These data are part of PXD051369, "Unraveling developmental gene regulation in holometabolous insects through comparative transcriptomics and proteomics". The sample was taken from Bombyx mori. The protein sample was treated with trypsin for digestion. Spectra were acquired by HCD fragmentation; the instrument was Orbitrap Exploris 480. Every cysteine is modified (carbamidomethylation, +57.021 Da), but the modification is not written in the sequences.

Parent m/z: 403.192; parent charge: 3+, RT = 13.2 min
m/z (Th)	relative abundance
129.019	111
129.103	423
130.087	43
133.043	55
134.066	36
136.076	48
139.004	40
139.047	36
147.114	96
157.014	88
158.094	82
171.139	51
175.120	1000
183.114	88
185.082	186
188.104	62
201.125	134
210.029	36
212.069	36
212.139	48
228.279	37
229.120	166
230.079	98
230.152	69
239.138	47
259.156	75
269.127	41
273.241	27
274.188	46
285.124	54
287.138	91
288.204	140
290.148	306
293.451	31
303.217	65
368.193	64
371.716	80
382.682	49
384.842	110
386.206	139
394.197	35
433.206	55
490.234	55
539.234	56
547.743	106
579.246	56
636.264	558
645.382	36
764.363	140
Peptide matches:
1. LDNTKGSSDDR (almost certain, 99%)
Calculated mass: 1206.5477 Da
Share of listed intensity explained: 54%
Bond coverage: 8 of 10
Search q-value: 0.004
Observed mass: 1206.554 Da
Residues whose order the peaks leave open: S7-D9
Annotated peaks: {"y1-NH3": 158.094, "y1": 175.120, "a2": 201.125, "TK-H2O internal": 212.139, "b2": 229.120, "DN internal": 230.079, "TK internal": 230.152, "y2": 290.148, "y7++": 382.682, "y8++": 433.206, "y9++": 490.234, "y10-NH3++": 539.234, "y10++": 547.743, "y5": 579.246, "y6": 636.264, "y7": 764.363}